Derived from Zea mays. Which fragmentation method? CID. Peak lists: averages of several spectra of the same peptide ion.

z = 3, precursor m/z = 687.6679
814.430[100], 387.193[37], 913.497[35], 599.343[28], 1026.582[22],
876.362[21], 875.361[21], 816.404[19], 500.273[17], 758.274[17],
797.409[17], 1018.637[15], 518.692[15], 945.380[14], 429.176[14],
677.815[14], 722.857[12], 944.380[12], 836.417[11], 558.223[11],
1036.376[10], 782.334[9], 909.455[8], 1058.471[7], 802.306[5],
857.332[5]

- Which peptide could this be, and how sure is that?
  NQWESMVC[Carbamidomethyl]LVQSVIPDR [99%]

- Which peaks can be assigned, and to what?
  387.19 → y3
500.27 → y4
558.22 → b4
599.34 → y5
797.41 → y7-NH3
814.43 → y7
875.36 → b7
876.36 → b7 isotope
913.50 → y8
1026.58 → y9

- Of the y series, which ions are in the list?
  y3, y4, y5, y7, y8 and y9.

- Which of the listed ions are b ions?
  b4 and b7.

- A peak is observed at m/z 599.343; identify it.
  Peak m/z 599.343 -> y5: the last 5 residues (VIPDR), charge 1+.